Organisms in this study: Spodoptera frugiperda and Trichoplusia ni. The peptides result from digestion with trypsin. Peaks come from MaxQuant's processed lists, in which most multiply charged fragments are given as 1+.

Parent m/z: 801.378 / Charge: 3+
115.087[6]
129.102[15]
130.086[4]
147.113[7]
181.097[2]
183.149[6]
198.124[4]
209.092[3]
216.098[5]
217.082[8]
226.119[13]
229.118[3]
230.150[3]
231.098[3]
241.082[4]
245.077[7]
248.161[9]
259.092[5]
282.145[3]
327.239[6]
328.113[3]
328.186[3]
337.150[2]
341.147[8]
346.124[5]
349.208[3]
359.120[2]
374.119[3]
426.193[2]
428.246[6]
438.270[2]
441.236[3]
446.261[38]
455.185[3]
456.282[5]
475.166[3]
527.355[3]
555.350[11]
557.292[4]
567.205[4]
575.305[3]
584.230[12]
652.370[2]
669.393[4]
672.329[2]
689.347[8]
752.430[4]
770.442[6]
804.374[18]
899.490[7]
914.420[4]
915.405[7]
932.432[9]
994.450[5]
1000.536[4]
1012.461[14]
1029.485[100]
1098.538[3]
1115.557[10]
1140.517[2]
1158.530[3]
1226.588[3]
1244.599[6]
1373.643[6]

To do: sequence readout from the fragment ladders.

The precursor ion at m/z 801.378 carries charge 3+, so its neutral mass is 2401.112 Da.

y ladder, read from the C-terminal end, beginning with water plus a proton (19.018):
y1 147.113: +128.095 = K
y2 248.161: +101.048 = T
y3 349.208: +101.047 = T
y4 446.261: +97.053 = P
y5 575.305: +129.044 = E
y6 689.347: +114.042 = N
y7 804.374: +115.027 = D
y8 932.432: +128.058 = Q
y9 1029.485: +97.053 = P
y10 1158.530: +129.045 = E
Difference between MH+ and the last y ion: 1243.59 = unidentified residues

Here is the b series, read from the N-terminus and starting from a proton (1.007):
b? 327.239: +326.232 = unidentified residues
b? 456.282: +129.043 = E
b? 555.350: +99.068 = V
b? 669.393: +114.043 = N
b? 770.442: +101.049 = T
b? 899.490: +129.048 = E
b? 1000.536: +101.046 = T
b? 1115.557: +115.021 = D
b? 1244.599: +129.042 = E
b? 1373.643: +129.044 = E

So far the sequence reads [326.232 Da]EVNTETDEEPQDNEPTTK, with masses in place of the unread parts.

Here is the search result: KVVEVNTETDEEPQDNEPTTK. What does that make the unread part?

326.232: KVV, 326.232 by calculation
The peptide's calculated mass is 2401.113 Da.

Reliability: 99%
Assigned peaks: {"129.102": "y1-H2O", "130.086": "y1-NH3", "147.113": "y1", "198.124": "internal PQ-CO", "216.098": "internal NT", "217.082": "internal TD", "226.119": "internal PQ", "229.118": "internal VE", "230.150": "y2-H2O", "231.098": "internal TE", "241.082": "internal EE-H2O", "245.077": "internal DE", "248.161": "y2", "259.092": "internal EE", "327.239": "b3", "328.113": "internal ETD-H2O", "328.186": "internal VVE", "341.147": "internal PQD", "346.124": "internal ETD", "349.208": "y3", "359.120": "internal DNE", "374.119": "internal DEE", "428.246": "y4-H2O", "438.270": "b4-H2O", "441.236": "b8-H2O^2+", "446.261": "y4", "455.185": "internal PQDN", "456.282": "b4", "475.166": "internal ETDE", "527.355": "a5", "555.350": "b5", "557.292": "y5-H2O", "575.305": "y5", "584.230": "internal PQDNE", "652.370": "b6-NH3", "669.393": "b6", "689.347": "y6", "752.430": "b7-H2O", "770.442": "b7", "804.374": "y7", "899.490": "b8", "914.420": "b16^2+", "915.405": "y8-NH3", "932.432": "y8", "1000.536": "b9", "1012.461": "y9-NH3", "1029.485": "y9", "1098.538": "b10-NH3", "1115.557": "b10", "1140.517": "y10-H2O", "1158.530": "y10", "1226.588": "b11-H2O", "1244.599": "b11", "1373.643": "b12"}